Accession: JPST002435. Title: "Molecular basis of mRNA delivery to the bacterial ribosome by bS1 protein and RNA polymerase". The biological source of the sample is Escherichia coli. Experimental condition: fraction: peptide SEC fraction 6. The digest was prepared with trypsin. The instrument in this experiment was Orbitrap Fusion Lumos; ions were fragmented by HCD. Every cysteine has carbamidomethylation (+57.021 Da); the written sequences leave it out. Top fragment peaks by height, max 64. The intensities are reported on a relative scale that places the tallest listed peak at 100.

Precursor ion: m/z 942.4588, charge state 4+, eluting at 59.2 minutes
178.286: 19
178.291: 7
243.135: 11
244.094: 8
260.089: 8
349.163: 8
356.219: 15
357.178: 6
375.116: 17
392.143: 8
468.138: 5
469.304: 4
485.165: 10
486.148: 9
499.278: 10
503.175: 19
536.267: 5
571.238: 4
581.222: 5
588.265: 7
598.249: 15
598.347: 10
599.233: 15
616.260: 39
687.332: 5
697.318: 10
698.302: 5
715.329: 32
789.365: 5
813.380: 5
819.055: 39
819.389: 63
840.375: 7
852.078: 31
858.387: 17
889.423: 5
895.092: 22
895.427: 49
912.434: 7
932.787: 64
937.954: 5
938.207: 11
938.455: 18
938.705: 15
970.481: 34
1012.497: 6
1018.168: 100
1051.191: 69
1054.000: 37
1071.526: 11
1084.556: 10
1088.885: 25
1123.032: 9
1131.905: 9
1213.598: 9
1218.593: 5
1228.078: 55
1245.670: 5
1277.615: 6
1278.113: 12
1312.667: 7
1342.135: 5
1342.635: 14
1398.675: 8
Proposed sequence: SGDDQLVE[Methyl]IIEVPNHPWFVACQFHPEFTSTPR
Match confidence: 40%
Other candidates: none of these 60%
Measured neutral mass: 3765.806 Da
Fragment ions:
- 1071.526: y9
- 536.267: y9^2
- 1218.593: y10
- 789.365: y13^2
- 912.434: y15^2
- 1054.000: y17^2
- 1228.078: y20^2
- 819.055: y20^3
- 1277.615: y21^2
- 852.078: y21^3
- 1342.135: y22^2
- 895.092: y22^3
- 1398.675: y23^2
- 932.787: y23^3
- 970.481: y24^3
- 1018.168: y25^3
- 1051.191: y26^3
- 1088.885: y27^3
- 260.089: b3
- 375.116: b4
- 503.175: b5
- 616.260: b6
- 715.329: b7
- 858.387: b8
- 1084.556: b10
- 1213.598: b11
- 1312.667: b12
- 485.165: b5-H2O
- 486.148: b5-NH3
- 598.249: b6-H2O
- 599.233: b6-NH3
- 697.318: b7-H2O
- 698.302: b7-NH3
- 840.375: b8-H2O
- 588.265: a6
- 687.332: a7
- 937.954: p-H2O^4
- 938.207: p-NH3^4
- 243.135: internal VE[Methyl]
- 244.094: internal DQ
- 349.163: internal PNH
- 356.219: internal LVE[Methyl]
- 357.178: internal DQL
- 469.304: internal LVE[Methyl]I
- 499.278: internal E[Methyl]IIE
- 819.389: y20^3+i
- 895.427: y22^3+i
- 938.455: p-NH3^4+i
- 938.705: p-NH3^4+2i
- 1278.113: y21^2+i
- 1342.635: y22^2+i